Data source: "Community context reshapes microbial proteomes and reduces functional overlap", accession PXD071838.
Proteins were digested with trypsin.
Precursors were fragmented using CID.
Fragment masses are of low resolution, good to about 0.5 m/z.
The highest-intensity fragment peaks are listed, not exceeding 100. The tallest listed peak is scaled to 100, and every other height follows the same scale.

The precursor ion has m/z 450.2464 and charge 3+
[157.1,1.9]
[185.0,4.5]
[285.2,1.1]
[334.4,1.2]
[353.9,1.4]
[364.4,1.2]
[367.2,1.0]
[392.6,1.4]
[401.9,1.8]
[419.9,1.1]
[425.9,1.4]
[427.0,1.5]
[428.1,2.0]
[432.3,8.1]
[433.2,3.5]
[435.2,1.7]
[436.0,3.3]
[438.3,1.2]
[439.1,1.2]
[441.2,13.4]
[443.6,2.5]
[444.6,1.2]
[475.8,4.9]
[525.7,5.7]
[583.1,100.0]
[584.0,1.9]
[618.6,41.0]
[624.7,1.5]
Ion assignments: 475.8: y8²⁺, 525.7: y9²⁺, 583.1: y10²⁺, 618.6: y11²⁺, 185.0: b2
Proposed peptide: IADVDRYNALAK 0.90
Mods: none; Calculated monoisotopic mass: 1347.7147 Da; Error: +2.0 ppm; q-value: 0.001; Source protein: alpha-L-rhamnosidase (SAMN02745229_01131, A0A1M5WRS6); Measured neutral mass: 1347.717 Da; Stretches of unproven order: D5-K12